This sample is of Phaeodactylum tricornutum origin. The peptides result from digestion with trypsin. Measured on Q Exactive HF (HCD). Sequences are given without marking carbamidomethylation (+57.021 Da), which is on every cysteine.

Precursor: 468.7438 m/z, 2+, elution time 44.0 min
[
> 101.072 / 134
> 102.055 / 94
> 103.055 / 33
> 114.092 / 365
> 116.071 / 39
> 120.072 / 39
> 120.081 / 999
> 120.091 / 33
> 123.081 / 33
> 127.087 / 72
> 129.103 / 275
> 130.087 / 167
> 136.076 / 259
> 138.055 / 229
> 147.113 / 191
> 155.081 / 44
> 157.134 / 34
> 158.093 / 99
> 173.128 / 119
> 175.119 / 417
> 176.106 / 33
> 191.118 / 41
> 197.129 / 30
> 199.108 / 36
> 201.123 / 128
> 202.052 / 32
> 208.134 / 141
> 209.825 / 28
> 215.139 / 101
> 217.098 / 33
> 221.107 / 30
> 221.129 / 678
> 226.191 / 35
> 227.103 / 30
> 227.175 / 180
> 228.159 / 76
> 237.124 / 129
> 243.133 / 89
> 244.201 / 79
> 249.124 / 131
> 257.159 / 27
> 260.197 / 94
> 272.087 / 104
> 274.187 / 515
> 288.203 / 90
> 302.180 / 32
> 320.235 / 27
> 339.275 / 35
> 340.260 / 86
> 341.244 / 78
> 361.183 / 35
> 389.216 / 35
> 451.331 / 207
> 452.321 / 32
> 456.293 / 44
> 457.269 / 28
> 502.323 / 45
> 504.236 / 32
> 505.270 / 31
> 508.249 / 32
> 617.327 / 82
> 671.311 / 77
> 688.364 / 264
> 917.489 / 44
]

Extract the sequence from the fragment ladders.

Given a precursor m/z of 468.7438 and a charge of 2+, the neutral mass equals 935.473 Da.

y series from the C-terminal end, starting value H2O + H+ (19.018):
y1 175.119: +156.101 = R
y2 274.187: +99.068 = V
y3 389.216: +115.029 = D
y4 504.236: +115.020 = D
y5 617.327: +113.091 = L/I
y6 688.364: +71.037 = A
How far from the last y ion to MH+? 248.12 = a gap that may be F + T (this step gives no order)

So far the sequence reads [248.12 Da]ALDDVR, with masses in place of the unread parts. L stands for leucine or isoleucine, which have the same mass.

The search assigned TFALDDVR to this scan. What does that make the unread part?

The gap of 248.12 is TF, calculated 248.116.
Whole peptide: calculated 935.471 Da, measured 935.473.

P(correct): 0.99
Matched peaks: 120.08 F immonium, 158.09 y1-NH3+, 175.12 y1+, 221.13 a2+, 249.12 b2+, 257.16 y2-NH3+, 274.19 y2+, 389.22 y3+, 504.24 y4+, 617.33 y5+, 688.36 y6+